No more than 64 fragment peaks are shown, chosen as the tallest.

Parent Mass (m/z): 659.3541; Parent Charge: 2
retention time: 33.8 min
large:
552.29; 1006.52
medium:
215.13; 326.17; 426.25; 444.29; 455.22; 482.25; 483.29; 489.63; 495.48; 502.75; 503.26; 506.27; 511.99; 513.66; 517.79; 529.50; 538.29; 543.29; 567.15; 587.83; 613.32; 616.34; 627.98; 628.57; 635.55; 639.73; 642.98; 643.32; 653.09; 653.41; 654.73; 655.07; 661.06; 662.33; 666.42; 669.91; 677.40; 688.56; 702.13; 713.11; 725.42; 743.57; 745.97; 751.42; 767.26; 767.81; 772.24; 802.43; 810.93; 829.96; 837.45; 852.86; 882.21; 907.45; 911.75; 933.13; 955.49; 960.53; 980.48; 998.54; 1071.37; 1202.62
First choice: GFTNTMRVVPVP
Reliability: very likely
Modifications: none | Chemical formula: C59H96N16O16S | Calculated monoisotopic mass: 1316.6911 Da | Taxon: Mus musculus | Measured neutral mass: 1316.694 Da
Identified fragments:
mz,ion
552.29,b10^2
666.42,y6
907.45,b8
1006.52,b9
1202.62,b11

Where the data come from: The sample was obtained from Mus musculus. Experimental condition: material: muscle; extract: endogenous peptide extract. No protease digestion was performed before the peptides were measured. Recorded on timsTOF HT.